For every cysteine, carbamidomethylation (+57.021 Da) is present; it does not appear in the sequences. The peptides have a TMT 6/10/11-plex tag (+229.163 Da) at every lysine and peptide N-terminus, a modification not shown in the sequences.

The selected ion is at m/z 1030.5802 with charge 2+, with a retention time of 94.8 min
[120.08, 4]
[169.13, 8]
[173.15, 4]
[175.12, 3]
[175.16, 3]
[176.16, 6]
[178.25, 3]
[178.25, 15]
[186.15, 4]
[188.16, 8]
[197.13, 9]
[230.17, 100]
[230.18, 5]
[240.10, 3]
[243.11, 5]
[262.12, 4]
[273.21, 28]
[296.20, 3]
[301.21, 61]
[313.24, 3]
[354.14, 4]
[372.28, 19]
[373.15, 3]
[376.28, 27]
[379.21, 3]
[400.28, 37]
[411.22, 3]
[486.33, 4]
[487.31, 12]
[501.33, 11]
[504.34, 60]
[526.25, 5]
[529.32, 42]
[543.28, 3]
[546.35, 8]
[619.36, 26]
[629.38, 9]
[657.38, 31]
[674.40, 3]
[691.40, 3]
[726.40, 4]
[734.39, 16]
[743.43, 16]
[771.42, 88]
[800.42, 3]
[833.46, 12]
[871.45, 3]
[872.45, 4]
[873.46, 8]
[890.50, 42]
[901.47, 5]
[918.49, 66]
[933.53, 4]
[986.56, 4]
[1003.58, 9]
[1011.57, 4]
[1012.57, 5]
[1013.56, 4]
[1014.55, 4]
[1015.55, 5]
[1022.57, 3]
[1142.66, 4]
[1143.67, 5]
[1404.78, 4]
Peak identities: imm. F 120.08, int. PV-CO 169.13, int. PV 197.13, whole tag 230.17, int. QN 243.11, int. NF 262.12, a1 273.21, int. PVV 296.20, b1 301.21, a2 372.28, y1 376.28, b2 400.28, int. PVVD 411.22, y2-H2O 486.33, y2-NH3 487.31, a3 501.33, y2 504.34, int. PVVDD 526.25, b3 529.32, y3 619.36, a4 629.38, b4 657.38, y4 734.39, a5 743.43, b5 771.42, y5 833.46, a6 890.50, b6-NH3 901.47, b6 918.49, y7-H2O 1011.57, y7-H2O isotope 1012.57, b7-H2O 1013.56, b7-NH3 1014.55, b7-NH3 isotope 1015.55, y8 1142.66, y8 isotope 1143.67
Plausible peptides:
1. AVEQNFIPVVDDQK	confident, 99%
Modified residues: only the fixed ones
Calculated monoisotopic mass: 2059.1356 Da
Intensity explained: 86%
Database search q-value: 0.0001
Source protein: CBS domain containing protein (Dhaf_3340, B8G2K8)
Protein positions: 100-113
Observed mass: 2059.146 Da

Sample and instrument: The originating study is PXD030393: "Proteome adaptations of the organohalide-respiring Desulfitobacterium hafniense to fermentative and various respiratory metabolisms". Sample species: Desulfitobacterium hafniense DCB-2. Conditions of this sample: strain: DCB-2; material: cells; extract: OFF-Gel peptide fraction; fraction: 01. The digest was prepared with trypsin. The spectra come from Orbitrap Fusion Lumos, and fragmentation was by HCD.